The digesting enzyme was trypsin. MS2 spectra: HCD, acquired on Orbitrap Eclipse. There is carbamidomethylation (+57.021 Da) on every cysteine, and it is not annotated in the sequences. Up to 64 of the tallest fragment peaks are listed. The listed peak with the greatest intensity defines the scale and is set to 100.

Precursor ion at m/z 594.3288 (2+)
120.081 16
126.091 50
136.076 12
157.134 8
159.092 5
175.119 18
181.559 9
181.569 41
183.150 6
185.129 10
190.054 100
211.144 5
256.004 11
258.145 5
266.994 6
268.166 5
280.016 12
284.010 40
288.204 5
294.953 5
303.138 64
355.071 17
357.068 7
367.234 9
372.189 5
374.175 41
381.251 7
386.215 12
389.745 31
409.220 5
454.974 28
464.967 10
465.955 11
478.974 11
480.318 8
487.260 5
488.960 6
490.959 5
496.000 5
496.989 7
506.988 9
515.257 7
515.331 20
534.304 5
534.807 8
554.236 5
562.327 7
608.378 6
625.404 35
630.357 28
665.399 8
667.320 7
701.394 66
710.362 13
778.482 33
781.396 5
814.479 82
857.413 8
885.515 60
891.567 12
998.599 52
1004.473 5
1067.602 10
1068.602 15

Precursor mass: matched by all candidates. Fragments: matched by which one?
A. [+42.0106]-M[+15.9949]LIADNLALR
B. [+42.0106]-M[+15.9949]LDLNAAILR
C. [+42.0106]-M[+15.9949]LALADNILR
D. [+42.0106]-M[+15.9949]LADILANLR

Option C, [+42.0106]-M[+15.9949]LALADNILR.

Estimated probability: 99%
Fragment assignments:
175.12 → y1
288.20 → y2
515.33 → y4
630.36 → y5
701.39 → y6
814.48 → y7
885.52 → y8
998.60 → y9
190.05 → b1
303.14 → b2
374.18 → b3
487.26 → b4
562.33 → prec-CH4SO++
157.13 → internal-LA-CO
185.13 → internal-LA